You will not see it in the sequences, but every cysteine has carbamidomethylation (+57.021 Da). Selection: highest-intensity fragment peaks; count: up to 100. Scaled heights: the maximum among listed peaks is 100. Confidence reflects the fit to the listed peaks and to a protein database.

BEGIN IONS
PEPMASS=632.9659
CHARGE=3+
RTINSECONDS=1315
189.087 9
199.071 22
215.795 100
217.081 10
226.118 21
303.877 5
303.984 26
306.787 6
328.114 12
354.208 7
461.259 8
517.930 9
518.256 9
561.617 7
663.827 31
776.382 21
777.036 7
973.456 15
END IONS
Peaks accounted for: 973.456 -> y9, 663.827 -> y12 2+, 776.382 -> y14 2+, 517.930 -> y14 3+, 217.081 -> b2, 199.071 -> b2-H2O, 328.114 -> b3-H2O, 189.087 -> a2
Suggested sequence: DTEPQPQKPDTPESAEK [highly likely, 90%]
Mods: none; Chemical formula: C79H125N21O33; Theoretical neutral mass: 1895.8749 Da; Intensity explained: 40%; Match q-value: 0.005; From protein: Protein phosphatase 1 regulatory subunit 18 (PPP1R18, A0AAF6DLE0); Taxon: Bos taurus; Measured neutral mass: 1895.876 Da

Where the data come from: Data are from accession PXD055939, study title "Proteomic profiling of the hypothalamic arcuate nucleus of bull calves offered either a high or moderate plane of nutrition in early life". Sample: Bos taurus. The sample: material: hypothalamic arcuate nucleus. Digestion enzyme: trypsin. Fragmentation: HCD; instrument: Q Exactive HF.